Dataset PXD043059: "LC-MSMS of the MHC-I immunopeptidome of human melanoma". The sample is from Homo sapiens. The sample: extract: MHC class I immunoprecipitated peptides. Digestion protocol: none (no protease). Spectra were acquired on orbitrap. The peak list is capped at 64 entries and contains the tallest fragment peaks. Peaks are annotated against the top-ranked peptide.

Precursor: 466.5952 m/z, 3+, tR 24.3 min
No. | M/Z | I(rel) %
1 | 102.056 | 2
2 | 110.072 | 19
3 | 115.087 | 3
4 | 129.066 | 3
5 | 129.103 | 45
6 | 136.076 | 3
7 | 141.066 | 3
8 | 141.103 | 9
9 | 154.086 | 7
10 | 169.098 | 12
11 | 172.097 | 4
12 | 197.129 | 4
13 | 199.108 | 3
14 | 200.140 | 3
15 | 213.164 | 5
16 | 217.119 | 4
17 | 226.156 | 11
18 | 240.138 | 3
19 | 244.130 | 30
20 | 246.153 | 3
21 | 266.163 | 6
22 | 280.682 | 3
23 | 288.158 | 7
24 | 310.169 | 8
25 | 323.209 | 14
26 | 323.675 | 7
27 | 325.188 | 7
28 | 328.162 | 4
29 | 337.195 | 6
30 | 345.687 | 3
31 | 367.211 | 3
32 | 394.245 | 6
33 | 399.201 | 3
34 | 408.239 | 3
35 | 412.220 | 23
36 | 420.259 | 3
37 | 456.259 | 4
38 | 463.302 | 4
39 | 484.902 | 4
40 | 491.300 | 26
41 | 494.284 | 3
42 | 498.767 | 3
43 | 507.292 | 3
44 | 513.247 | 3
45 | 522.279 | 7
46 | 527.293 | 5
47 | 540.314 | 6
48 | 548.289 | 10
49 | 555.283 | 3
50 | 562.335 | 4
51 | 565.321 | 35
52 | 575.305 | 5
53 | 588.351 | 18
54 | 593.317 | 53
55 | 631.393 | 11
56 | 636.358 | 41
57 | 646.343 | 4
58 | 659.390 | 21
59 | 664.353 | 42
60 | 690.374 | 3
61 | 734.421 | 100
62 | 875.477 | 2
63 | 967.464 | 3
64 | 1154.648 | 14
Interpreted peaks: 110.072 imm H, 129.066 y2-H2O, 141.103 int(AP-CO), 169.098 int(AP), 200.140 int(KA), 226.156 int(PK), 244.130 y3, 266.163 b2, 288.158 b7-H2O^2, 323.209 int(PPK), 323.675 b8-H2O^2, 337.195 b3, 394.245 int(APPK), 408.239 b4, 412.220 y5, 420.259 int(PPKP), 491.300 int(PPKPA), 494.284 a6, 522.279 b6, 540.314 y6, 562.335 int(PKPAPA), 565.321 a7, 575.305 b7-H2O, 588.351 int(PPKPAP), 593.317 b7, 636.358 a8, 646.343 b8-H2O, 664.353 b8, 734.421 y8, 1154.648 b13
Rank 1: HKAAGGAAPPKPAPAG [99%]
Mass error: +4.5 ppm | Share of listed intensity explained: 72% | Backbone bonds with an ion: 9 of 15 | Protein's organism: Homo sapiens | Residues the ladder does not order: H1-K2, P12-A13, P14-G16